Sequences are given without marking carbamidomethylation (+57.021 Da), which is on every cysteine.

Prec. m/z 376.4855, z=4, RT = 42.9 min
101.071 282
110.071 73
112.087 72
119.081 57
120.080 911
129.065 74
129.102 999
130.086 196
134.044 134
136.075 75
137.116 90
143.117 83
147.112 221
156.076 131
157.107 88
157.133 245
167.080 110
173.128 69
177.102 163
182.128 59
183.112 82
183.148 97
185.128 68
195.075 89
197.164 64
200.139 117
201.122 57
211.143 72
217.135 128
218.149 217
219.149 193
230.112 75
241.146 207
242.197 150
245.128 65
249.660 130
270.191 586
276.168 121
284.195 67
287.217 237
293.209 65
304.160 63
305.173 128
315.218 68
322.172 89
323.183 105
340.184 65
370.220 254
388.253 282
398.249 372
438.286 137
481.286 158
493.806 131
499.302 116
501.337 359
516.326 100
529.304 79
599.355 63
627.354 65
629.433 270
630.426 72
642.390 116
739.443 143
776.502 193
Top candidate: RLQTQVFKLGLAK isolated at M+1 (90%)
Modified residues: none; Elemental formula: C69H120N20O17; Calculated mass: 1500.9140 Da; Matched intensity: 66%; Stretches of unproven order: R1-L2, G10-L11
Ions assigned:
  101.071 immonium Q
  112.087 immonium R-NH3
  120.080 immonium F
  129.102 y1-H2O
  130.086 y1-NH3
  147.112 y1
  157.133 internal-LA-CO
  185.128 internal-LA
  200.139 y2-H2O
  201.122 y2-NH3
  218.149 y2
  230.112 internal-QT
  241.146 b4-H2O++
  242.197 a2
  270.191 b2
  276.168 internal-FK
  284.195 internal-LGL
  305.173 b5-H2O++
  315.218 y6++
  388.253 y4
  398.249 b3
  438.286 y8++
  481.286 b4-H2O
  493.806 y9-NH3++
  499.302 b4
  501.337 y5
  627.354 b5
  629.433 y6
  776.502 y7

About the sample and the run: Derived from Homo sapiens. Digestion enzyme: trypsin. Tandem mass spectra were obtained by HCD.